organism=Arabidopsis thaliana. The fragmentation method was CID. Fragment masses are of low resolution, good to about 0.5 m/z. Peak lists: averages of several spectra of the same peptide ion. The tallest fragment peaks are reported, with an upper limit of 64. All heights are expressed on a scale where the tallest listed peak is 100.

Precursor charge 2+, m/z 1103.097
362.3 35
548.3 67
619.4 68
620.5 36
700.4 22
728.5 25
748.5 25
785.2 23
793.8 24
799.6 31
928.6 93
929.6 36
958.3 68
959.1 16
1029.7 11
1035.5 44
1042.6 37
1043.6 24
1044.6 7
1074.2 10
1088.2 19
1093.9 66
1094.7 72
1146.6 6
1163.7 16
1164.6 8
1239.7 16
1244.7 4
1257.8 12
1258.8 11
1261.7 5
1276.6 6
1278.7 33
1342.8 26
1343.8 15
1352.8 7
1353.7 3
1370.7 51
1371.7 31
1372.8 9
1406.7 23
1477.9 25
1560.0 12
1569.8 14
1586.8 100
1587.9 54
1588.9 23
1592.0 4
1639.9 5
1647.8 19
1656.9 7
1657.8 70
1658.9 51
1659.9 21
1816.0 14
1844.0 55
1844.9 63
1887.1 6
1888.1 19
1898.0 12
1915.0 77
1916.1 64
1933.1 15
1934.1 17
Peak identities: 362.3 [y2+]; 548.3 [y3+]; 619.4 [y4+]; 748.5 [y5+]; 1035.5 [y8+]; 1163.7 [y9+]; 1406.7 [y11+]; 1477.9 [y12+]; 1647.8 [y14+]; 728.5 [b6+]; 799.6 [b7+]; 928.6 [b8+]; 1042.6 [b9+]; 1257.8 [b11+]; 1370.7 [b12+]; 1586.8 [b14+]; 1657.8 [b15+]; 1844.0 [b16+]; 1915.0 [b17+]; 958.3 [b17++]; 1146.6 [y9-NH3+]; 1239.7 [b11-H2O+]; 1352.8 [b12-H2O+]; 1569.8 [b14-NH3+]; 1639.9 [b15-H2O+]; 1898.0 [b17-NH3+]; 700.4 [a6+]; 1342.8 [a12+]; 1816.0 [a16+]; 1093.9 [prec-H2O++]; 620.5 [y4+ isotope]; 929.6 [b8+ isotope]; 1043.6 [b9+ isotope]; 1164.6 [y9+ isotope]; 1258.8 [b11+ isotope]; 1371.7 [b12+ isotope]; 1587.9 [b14+ isotope]; 1658.9 [b15+ isotope]; 1844.9 [b16+ isotope]; 1916.1 [b17+ isotope]
Possible sequences:
  (+144.10)-RVSAGLAENQSLSEAWAK(+144.10) - 99%
Matched intensity: 80%
Bonds covered: 13 of 17
Taxon: Arabidopsis thaliana
Order not fixed by the main ion series: R1-A4, G5-L6